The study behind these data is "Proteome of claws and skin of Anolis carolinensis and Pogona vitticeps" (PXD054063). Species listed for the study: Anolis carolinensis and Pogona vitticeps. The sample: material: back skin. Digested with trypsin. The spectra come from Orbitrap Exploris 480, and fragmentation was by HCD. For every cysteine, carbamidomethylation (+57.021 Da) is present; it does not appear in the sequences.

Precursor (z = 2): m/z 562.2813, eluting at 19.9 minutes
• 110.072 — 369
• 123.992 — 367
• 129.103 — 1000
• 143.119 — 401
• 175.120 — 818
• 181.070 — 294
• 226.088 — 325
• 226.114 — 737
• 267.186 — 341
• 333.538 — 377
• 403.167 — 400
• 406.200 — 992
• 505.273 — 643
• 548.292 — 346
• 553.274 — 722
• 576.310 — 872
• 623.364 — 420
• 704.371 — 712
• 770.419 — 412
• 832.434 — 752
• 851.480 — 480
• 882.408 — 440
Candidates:
* QYQQAVSSGR (prob. 0.99)
Modifications: none
Calculated monoisotopic mass: 1122.5418 Da
Mass error: +5.6 ppm
Intensity explained: 48%
Bond coverage: 6 of 9
Organism: Pogona vitticeps
Neutral mass: 1122.548 Da
Marked peaks: y4 406.20, y6 576.31, y1 175.12, y8 832.43, precursor-H2O²⁺ 553.27, y7 704.37, y5 505.27, b3-NH3 403.17